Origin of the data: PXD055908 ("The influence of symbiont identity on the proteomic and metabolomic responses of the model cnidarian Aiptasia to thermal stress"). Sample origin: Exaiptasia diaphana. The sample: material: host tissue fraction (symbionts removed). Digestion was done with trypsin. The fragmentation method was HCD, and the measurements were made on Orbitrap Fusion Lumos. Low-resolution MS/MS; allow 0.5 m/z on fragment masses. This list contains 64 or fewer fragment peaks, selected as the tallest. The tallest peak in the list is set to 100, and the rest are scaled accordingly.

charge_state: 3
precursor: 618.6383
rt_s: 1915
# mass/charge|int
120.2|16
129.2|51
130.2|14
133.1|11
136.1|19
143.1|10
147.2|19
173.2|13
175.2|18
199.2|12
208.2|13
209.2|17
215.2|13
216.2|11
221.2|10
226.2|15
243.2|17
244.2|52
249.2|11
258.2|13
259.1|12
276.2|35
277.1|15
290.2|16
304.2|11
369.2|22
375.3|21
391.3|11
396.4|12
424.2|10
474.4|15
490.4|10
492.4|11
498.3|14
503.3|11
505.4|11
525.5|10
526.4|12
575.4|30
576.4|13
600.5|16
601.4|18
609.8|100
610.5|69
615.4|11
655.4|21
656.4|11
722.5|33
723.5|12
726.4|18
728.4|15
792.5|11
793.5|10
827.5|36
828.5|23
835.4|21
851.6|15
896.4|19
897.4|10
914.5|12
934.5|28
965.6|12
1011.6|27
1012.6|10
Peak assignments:
y1	147.2
y2	244.2
y3	391.3
y4	492.4
y5	655.4
y6	726.4
y7	827.5
b4	424.2
b9	914.5
b12++	600.5
y1-H2O	129.2
b9-H2O	896.4
b10-H2O++ or y9-H2O++	505.4
Imm-F	120.2
Imm-Y	136.1
y5 isotope	656.4
y7 isotope	828.5
b9-H2O isotope	897.4
First choice: SQAHSQTSSITAYTFPK
Assignment confidence: high, 99%
Modified residues: none | Formula: C81H124N22O28 | Theoretical neutral mass: 1852.8955 Da | Mass error: -1.3 ppm | Bond coverage: 9 of 16 | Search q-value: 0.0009 | Protein's organism: Exaiptasia diaphana | Order taken from the database: S1-H4, S5-S9